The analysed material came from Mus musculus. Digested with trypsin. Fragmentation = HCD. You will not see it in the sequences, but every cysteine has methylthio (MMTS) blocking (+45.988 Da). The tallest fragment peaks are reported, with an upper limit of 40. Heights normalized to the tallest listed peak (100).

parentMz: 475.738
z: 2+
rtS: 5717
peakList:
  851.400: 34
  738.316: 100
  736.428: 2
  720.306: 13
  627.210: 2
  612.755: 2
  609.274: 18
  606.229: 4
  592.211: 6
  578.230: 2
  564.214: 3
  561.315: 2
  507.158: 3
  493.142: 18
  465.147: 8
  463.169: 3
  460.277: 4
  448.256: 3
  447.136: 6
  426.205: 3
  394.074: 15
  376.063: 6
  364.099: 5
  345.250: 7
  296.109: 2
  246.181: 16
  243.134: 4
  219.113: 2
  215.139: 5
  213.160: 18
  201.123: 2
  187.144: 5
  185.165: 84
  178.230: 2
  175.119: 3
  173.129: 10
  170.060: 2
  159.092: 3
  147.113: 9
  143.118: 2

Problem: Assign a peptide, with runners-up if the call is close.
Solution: VIECDVVK
Probability: 0.99
Could also be: none

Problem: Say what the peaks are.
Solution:
  147.113 y(1)
  246.181 y(2)
  345.250 y(3)
  460.277 y(4)
  609.274 y(5)
  738.316 y(6)
  851.400 y(7)
  426.205 y(7)++
  213.160 b(2)
  606.229 b(5)
  720.306 y(6)-H2O
  185.165 a(2)
  578.230 a(5)
  215.139 internal-IE-CO
  243.134 internal-IE
  364.099 internal-CDV
  376.063 internal-ECD-H2O
  394.074 internal-ECD
  463.169 internal-CDVV
  493.142 internal-ECDV
  507.158 internal-IECD

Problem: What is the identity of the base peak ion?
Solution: m/z: 738.316 | Ion: y(6) | Description: the last 6 residues (ECDVVK), charge 1+

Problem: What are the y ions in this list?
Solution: y1, y2, y3, y4, y5, y6 and y7.

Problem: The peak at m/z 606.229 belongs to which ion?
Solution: You are looking at b(5) at m/z 606.229, which corresponds to the first 5 residues (VIECD), charge 1+.

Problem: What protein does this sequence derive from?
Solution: RNA-binding protein 14 (Rbm14, Q8C2Q3), residues 105 to 112; it is shared, with other genes numbering 2.